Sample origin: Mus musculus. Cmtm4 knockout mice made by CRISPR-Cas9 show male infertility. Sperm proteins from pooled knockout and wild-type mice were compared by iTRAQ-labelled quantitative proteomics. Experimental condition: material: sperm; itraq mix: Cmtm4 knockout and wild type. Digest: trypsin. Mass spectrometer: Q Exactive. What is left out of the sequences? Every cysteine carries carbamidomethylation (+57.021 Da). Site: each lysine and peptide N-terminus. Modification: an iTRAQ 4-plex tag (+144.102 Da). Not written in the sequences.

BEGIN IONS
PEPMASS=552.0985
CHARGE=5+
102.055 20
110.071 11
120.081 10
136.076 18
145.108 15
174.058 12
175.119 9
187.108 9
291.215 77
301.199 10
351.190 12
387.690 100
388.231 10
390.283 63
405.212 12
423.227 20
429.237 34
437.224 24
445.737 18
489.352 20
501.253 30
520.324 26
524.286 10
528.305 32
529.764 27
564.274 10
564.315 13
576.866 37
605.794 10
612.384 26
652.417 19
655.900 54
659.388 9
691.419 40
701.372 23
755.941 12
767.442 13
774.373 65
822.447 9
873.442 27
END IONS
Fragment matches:
m/z 291.215: y1
m/z 390.283: y2
m/z 489.352: y3
m/z 652.417: y4
m/z 767.442: y5
m/z 520.324: y6^2+
m/z 576.866: y7^2+
m/z 612.384: y8^2+
m/z 655.900: y9^2+
m/z 691.419: y10^2+
m/z 755.941: y11^2+
m/z 429.237: b2
m/z 528.305: b3
m/z 774.373: b5
m/z 387.690: b5^2+
m/z 873.442: b6
m/z 437.224: b6^2+
m/z 501.253: b7^2+
m/z 529.764: b8^2+
m/z 564.274: b9-H2O^2+
m/z 388.231: int(KD)
m/z 102.055: imm(E)
m/z 110.071: imm(H)
m/z 120.081: imm(F)
m/z 136.076: imm(Y)
m/z 145.108: cleaved tag
Sequence: FHVMDVQGSTEASAIKDYVVK
Probability: 0.99
Elemental formula: C115[13C]9H198N29[15N]3O36S | Theoretical neutral mass: 2755.4580 Da | Precursor error: -0.7 ppm | Source protein: Protein disulfide-isomerase A4 (Pdia4, P08003) | Location: 364-384 | Observed mass: 2755.456 Da